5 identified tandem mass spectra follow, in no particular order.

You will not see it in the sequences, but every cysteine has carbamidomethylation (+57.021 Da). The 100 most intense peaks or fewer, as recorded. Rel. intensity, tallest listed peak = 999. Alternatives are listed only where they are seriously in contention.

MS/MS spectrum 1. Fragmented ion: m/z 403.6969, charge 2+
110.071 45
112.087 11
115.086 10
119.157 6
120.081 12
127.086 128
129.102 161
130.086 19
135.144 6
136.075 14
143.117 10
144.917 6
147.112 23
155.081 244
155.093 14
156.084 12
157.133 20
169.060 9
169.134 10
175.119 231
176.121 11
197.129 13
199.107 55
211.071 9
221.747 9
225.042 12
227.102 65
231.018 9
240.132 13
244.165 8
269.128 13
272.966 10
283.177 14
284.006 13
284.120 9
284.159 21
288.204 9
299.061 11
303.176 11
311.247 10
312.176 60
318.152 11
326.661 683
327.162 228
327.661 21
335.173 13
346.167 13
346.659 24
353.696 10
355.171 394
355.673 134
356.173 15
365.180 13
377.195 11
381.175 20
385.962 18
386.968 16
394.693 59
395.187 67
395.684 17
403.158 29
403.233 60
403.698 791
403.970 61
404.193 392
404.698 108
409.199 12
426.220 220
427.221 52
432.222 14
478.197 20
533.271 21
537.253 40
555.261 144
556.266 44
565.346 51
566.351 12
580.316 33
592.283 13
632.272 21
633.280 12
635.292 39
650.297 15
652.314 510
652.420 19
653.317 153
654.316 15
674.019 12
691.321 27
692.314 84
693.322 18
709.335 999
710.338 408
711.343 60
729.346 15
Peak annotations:
175.119,y1 +R
312.176,y2 +H
426.220,y3 +N
555.261,y4 +E
652.314,y5 +P
326.661,y5 2+
709.335,y6 +G
355.171,y6 2+
155.081,b2 +PG
381.175,b4 +PE
632.272,b6 +NH
537.253,y4-H2O
269.128,y4-H2O 2+
635.292,y5-NH3
691.321,y6-H2O
692.314,y6-NH3
346.167,y6-H2O 2+
346.659,y6-NH3 2+
127.086,a2
394.693,precursor-H2O 2+
395.187,precursor-NH3 2+
403.698,precursor 2+
199.107,internal PE-CO
227.102,internal PE
284.120,internal GPE
110.071,immonium H
112.087,immonium R-NH3
156.084,b2 iso1
176.121,y1 iso1
327.162,y5 2+ iso1
327.661,y5 2+ iso2
355.673,y6 2+ iso1
356.173,y6 2+ iso2
427.221,y3 iso1
556.266,y4 iso1
633.280,b6 iso1
653.317,y5 iso1
654.316,y5 iso2
693.322,y6-NH3 iso1
710.338,y6 iso1
711.343,y6 iso2
First choice: PGPENHR (0.99)
Modified residues: none
Theoretical neutral mass: 805.3831 Da
Precursor error: -4.8 ppm
Protein: Proline-, glutamic acid- and leucine-rich protein 1 (PELP1, Q8IZL8)
Neutral mass: 805.379 Da

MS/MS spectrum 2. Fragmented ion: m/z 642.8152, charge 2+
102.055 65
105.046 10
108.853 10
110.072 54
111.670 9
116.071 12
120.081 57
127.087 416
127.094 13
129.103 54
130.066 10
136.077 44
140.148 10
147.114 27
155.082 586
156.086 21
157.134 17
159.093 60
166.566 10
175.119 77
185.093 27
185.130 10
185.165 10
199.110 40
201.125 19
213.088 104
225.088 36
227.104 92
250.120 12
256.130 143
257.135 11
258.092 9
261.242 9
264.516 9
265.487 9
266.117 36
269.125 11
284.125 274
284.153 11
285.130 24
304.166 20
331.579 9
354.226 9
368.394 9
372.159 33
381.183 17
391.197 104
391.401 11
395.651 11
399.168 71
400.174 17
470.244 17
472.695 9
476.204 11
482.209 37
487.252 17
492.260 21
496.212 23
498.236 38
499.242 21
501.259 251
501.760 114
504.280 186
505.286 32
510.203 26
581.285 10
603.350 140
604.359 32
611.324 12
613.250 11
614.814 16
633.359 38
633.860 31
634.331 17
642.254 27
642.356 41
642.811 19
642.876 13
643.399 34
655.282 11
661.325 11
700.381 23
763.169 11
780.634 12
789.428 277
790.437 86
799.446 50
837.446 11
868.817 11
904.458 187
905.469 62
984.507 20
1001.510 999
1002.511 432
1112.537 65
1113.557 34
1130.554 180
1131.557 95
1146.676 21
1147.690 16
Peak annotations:
175.119,y1 +R
304.166,y2 +E
391.197,y3 +S
504.280,y4 +L
603.350,y5 +V
789.428,y6 +W
904.458,y7 +D
1001.510,y8 +P
501.259,y8 2+
1130.554,y9 +E
155.082,b2 +GP
284.125,b3 +E
381.183,b4 +P
487.252,y4-NH3
1112.537,y9-H2O
266.117,b3-H2O
127.087,a2
256.130,a3
185.093,internal PD-CO
199.110,internal PE-CO
201.125,internal LS
213.088,internal PD
227.104,internal PE
399.168,internal PDW
498.236,internal PDWV
611.324,internal PDWVL
102.055,immonium E
159.093,immonium W
156.086,b2 iso1
257.135,a3 iso1
285.130,b3 iso1
400.174,internal PDW iso1
499.242,internal PDWV iso1
501.760,y8 2+ iso1
505.286,y4 iso1
790.437,y6 iso1
905.469,y7 iso1
1002.511,y8 iso1
1131.557,y9 iso1
First choice: GPEPDWVLSER (0.99)
Modified residues: none
Theoretical neutral mass: 1283.6146 Da
Precursor error: +1.0 ppm
Protein: Reticulocalbin-1 (RCN1, Q15293)
Neutral mass: 1283.616 Da

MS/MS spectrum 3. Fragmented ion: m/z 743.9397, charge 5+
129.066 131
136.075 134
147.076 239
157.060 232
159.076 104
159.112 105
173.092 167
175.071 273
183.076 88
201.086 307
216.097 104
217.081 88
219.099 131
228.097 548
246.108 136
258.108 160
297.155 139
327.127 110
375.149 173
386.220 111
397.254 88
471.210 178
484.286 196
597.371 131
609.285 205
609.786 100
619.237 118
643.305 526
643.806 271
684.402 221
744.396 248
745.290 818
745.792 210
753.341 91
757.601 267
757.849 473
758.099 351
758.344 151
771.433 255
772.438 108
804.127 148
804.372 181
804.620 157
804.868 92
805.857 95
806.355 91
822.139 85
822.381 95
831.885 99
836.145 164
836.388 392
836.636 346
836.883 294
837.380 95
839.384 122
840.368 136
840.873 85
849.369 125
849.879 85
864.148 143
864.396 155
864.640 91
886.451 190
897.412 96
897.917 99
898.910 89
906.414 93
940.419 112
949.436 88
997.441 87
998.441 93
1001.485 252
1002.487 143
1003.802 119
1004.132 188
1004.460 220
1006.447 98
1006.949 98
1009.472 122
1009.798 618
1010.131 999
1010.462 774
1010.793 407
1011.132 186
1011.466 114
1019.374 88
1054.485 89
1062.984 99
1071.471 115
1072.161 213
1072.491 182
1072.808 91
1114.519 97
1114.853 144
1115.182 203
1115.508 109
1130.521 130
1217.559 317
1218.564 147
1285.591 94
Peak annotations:
397.254,y3 +HLK
484.286,y4 +S
597.371,y5 +L
684.402,y6 +S
771.433,y7 +S
386.220,y7 2+
886.451,y8 +D
1001.485,y9 +D
1130.521,y10 +E
1217.559,y11 +S
609.285,y11 2+
1009.798,y27 3+
1114.519,y31 3+
175.071,b2 +SS
246.108,b3 +A
375.149,b4 +E
157.060,b2-H2O
228.097,b3-H2O
840.368,b17-H2O 2+
147.076,a2
216.097,internal GAS
258.108,internal AEG
609.786,y11 2+ iso1
772.438,y7 iso1
840.873,b17-H2O 2+ iso1
1002.487,y9 iso1
1010.131,y27 3+ iso1
1010.462,y27 3+ iso2
1010.793,y27 3+ iso3
1114.853,y31 3+ iso1
1115.182,y31 3+ iso2
1115.508,y31 3+ iso3
1218.564,y11 iso1
First choice: SSAEGASVPERPDEGIDSHTFESISEDDSSLSHLK (0.90)
Modified residues: none
Theoretical neutral mass: 3714.6769 Da
Precursor error: -4.0 ppm
Protein: PHD finger protein 19 (PHF19, Q5T6S3)
Neutral mass: 3714.662 Da

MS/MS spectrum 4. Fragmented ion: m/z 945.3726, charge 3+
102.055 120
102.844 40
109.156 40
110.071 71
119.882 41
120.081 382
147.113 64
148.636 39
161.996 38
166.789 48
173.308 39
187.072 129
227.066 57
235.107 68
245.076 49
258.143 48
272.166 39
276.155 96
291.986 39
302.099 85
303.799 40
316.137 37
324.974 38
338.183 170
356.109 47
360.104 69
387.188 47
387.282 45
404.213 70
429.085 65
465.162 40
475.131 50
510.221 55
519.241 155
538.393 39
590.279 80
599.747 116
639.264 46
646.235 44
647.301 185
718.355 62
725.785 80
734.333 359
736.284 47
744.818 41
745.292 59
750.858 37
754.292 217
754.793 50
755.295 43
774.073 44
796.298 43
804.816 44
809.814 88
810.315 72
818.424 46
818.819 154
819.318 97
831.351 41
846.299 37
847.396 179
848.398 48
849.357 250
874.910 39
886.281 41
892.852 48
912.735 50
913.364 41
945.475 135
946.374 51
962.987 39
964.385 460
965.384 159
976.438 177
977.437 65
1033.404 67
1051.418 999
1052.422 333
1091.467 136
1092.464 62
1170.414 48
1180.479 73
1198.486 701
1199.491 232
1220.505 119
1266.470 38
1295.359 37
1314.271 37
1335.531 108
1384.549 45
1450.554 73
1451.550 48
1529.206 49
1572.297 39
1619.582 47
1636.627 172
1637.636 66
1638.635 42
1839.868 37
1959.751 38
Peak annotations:
147.113,y1 +K
276.155,y2 +E
404.213,y3 +Q
519.241,y4 +D
590.279,y5 +A
647.301,y6 +G
734.333,y7 +S
849.357,y8 +D
964.385,y9 +D
1051.418,y10 +S
1198.486,y11 +F
599.747,y11 2+
1384.549,y13 +GE
338.183,b3 +SLH
718.355,b7
847.396,b8 +E
976.438,b9 +E
1091.467,b10 +D
1220.505,b11 +E
1335.531,b12 +D
1450.554,b13 +D
725.785,b13 2+
754.292,b14 2+ +G
1636.627,b15 +E
818.819,b15 2+
258.143,y2-H2O
387.188,y3-NH3
831.351,y8-H2O
1033.404,y10-H2O
1180.479,y11-H2O
745.292,b14-H2O 2+
809.814,b15-H2O 2+
187.072,internal DA
227.066,internal ED-H2O
235.107,internal FS
245.076,internal ED
302.099,internal DGE
360.104,internal DED
465.162,internal FSDD
475.131,internal DEDD
510.221,internal PPDAE
639.264,internal PPDAEE
102.055,immonium E
110.071,immonium H
120.081,immonium F
754.793,b14 2+ iso1
755.295,b14 2+ iso2
810.315,b15-H2O 2+ iso1
819.318,b15 2+ iso1
848.398,b8 iso1
965.384,y9 iso1
977.437,b9 iso1
1052.422,y10 iso1
1092.464,b10 iso1
1199.491,y11 iso1
1451.550,b13 iso1
1637.636,b15 iso1
1638.635,b15 iso2
First choice: SLHPPDAEEDEDDGEFSDDSGADQEK (0.99)
Modified residues: none
Theoretical neutral mass: 2833.0958 Da
Precursor error: +0.0 ppm
Protein: Translation initiation factor eIF2B subunit epsilon (EIF2B5, Q13144)
Neutral mass: 2833.096 Da

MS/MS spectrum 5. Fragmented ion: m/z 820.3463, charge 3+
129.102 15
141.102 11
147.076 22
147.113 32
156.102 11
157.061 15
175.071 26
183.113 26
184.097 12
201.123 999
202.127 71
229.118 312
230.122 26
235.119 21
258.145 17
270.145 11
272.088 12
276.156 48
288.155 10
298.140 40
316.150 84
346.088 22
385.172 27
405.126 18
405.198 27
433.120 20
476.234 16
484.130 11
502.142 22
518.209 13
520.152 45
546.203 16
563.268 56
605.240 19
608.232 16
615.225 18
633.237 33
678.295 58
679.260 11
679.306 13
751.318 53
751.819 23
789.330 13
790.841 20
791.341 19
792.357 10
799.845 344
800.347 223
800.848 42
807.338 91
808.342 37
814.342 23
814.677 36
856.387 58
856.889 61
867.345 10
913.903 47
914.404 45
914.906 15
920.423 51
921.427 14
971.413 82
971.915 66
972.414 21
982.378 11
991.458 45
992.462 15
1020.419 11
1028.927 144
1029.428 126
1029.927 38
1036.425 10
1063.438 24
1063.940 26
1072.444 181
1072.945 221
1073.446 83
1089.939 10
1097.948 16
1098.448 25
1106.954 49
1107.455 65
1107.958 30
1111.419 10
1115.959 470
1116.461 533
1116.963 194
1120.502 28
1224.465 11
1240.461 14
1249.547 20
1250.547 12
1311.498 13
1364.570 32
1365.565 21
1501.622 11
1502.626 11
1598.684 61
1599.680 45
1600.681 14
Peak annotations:
147.113,y1 +K
276.156,y2 +E
405.198,y3 +E
476.234,y4 +A
563.268,y5 +S
678.295,y6 +D
807.338,y7 +E
920.423,y8 +L
991.458,y9 +A
1120.502,y10 +E
1249.547,y11 +E
1364.570,y12 +D
1501.622,y13 +H
751.318,y13 2+
1598.684,y14 +P
799.845,y14 2+
856.387,y15 2+ +L
913.903,y16 2+ +D
971.413,y17 2+ +D
1028.927,y18 2+ +D
1072.444,y19 2+ +S
1115.959,y20 2+ +S
229.118,b2 +DL
316.150,b3 +S
518.209,b5 +SD
633.237,b6 +D
129.102,y1-H2O
258.145,y2-H2O
789.330,y7-H2O
790.841,y14-H2O 2+
1020.419,y18-NH3 2+
1063.438,y19-H2O 2+
1106.954,y20-H2O 2+
298.140,b3-H2O
385.172,b4-H2O
615.225,b6-H2O
201.123,a2
288.155,a3
605.240,a6
814.342,precursor-H2O 3+
147.076,internal SS-CO
157.061,internal SS-H2O
175.071,internal SS
235.119,internal PH
346.088,internal DDD
405.126,internal SSDD
433.120,internal SDDD
608.232,internal PHDEE
202.127,a2 iso1
230.122,b2 iso1
751.819,y13 2+ iso1
791.341,y14-H2O 2+ iso1
800.347,y14 2+ iso1
800.848,y14 2+ iso2
808.342,y7 iso1
814.677,precursor-H2O 3+ iso1
856.889,y15 2+ iso1
914.404,y16 2+ iso1
914.906,y16 2+ iso2
921.427,y8 iso1
971.915,y17 2+ iso1
972.414,y17 2+ iso2
992.462,y9 iso1
1029.428,y18 2+ iso1
1029.927,y18 2+ iso2
1063.940,y19-H2O 2+ iso1
1072.945,y19 2+ iso1
1073.446,y19 2+ iso2
1107.455,y20-H2O 2+ iso1
1107.958,y20-H2O 2+ iso2
1116.461,y20 2+ iso1
1116.963,y20 2+ iso2
1250.547,y11 iso1
1365.565,y12 iso1
1502.626,y13 iso1
1599.680,y14 iso1
1600.681,y14 iso2
First choice: DLSSDDDLPHDEEALEDSAEEK (0.99)
Modified residues: none
Theoretical neutral mass: 2458.0143 Da
Precursor error: +1.1 ppm
Protein: Caveolae-associated protein 2 (CAVIN2, O95810)
Neutral mass: 2458.017 Da

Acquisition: Sampled organism(s): Homo sapiens. Acquired with HCD fragmentation.